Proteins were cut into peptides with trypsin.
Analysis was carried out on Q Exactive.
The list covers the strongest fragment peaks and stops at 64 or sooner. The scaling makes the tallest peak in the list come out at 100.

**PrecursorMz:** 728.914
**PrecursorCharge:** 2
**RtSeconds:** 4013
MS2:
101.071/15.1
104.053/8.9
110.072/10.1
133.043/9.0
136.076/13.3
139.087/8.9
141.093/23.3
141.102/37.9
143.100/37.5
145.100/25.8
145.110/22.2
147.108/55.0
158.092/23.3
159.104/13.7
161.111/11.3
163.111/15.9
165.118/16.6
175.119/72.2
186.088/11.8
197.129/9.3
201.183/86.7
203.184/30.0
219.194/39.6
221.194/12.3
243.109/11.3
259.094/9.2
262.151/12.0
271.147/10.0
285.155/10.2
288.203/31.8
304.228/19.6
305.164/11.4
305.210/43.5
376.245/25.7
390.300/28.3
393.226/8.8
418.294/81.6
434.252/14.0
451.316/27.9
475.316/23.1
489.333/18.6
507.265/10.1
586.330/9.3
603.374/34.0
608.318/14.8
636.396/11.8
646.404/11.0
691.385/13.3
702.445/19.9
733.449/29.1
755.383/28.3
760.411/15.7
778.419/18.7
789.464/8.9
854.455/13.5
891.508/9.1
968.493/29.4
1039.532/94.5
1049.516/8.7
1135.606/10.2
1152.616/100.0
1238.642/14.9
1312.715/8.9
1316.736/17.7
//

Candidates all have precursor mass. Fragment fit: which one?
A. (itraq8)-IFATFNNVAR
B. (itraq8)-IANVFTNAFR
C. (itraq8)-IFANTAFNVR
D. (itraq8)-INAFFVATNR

(itraq8)-IANVFTNAFR, choice B.

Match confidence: confident, 99%
Annotation: 158.092 -> y1-NH3; 175.119 -> y1; 285.155 -> int(ANV); 305.164 -> y2-NH3; 390.300 -> a1; 393.226 -> y3; 418.294 -> b1; 489.333 -> b2; 507.265 -> y4; 603.374 -> b3; 608.318 -> y5; 702.445 -> b4; 755.383 -> y6; 854.455 -> y7; 968.493 -> y8; 1039.532 -> y9